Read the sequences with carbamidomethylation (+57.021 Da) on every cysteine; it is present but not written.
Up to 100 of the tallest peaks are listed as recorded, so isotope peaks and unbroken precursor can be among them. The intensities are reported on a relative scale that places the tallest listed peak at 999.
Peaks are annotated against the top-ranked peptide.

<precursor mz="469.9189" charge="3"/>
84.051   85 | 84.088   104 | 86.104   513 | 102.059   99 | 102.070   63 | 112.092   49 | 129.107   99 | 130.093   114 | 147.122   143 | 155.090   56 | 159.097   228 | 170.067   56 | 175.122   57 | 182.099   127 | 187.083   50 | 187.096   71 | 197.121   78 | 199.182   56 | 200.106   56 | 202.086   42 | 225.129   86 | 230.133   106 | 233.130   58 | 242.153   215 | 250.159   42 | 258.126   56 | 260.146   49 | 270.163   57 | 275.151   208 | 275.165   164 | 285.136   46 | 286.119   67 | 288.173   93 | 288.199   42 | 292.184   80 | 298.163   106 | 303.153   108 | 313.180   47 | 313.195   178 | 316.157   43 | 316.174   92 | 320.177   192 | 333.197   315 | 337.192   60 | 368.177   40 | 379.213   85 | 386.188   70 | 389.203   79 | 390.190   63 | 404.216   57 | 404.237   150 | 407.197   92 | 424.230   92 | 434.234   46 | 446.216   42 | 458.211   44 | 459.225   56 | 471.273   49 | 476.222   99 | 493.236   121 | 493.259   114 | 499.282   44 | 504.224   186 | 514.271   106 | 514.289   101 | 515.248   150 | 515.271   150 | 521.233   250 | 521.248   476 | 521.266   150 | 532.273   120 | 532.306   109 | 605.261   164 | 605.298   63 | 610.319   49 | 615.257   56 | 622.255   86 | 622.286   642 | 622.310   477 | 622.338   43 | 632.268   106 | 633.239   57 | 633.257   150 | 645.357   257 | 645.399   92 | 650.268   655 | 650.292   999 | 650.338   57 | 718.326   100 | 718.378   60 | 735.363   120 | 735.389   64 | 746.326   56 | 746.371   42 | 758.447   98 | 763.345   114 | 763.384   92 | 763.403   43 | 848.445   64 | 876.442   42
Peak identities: y2 at 333.197, y3 at 404.237, y4 at 532.273, y5 at 645.357, y6 at 758.447, b2 at 320.177, b3 at 407.197, b4 at 521.248, b5 at 650.292, b6 at 763.384, b7 at 876.442, y2-NH3 at 316.174, y4-H2O at 514.271, y4-NH3 at 515.271, y4-NH3++ at 258.126, b2-NH3 at 303.153, b3-H2O at 389.203, b3-NH3 at 390.190, b4-NH3 at 504.224, b5-H2O at 632.268, b5-NH3 at 633.257, b6-NH3 at 746.326, b10-H2O++ at 622.310, a2 at 292.184, a3 at 379.213, a4 at 493.259, a6 at 735.389, int(QAW) at 386.188, E immonium at 102.059
Best hit: RYSNELLQAWK (confidence 99%)
Mods: none | Elemental formula: C64H98N18O18 | Theoretical neutral mass: 1406.7306 Da | Error: +3.0 ppm | Bonds covered: 8 of 10 | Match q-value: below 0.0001 | Order not fixed by the main ion series: R1-Y2, W10-K11

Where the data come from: Conditions of this sample: organism: Helicobacter pylori. The proteins underwent trypsin digestion.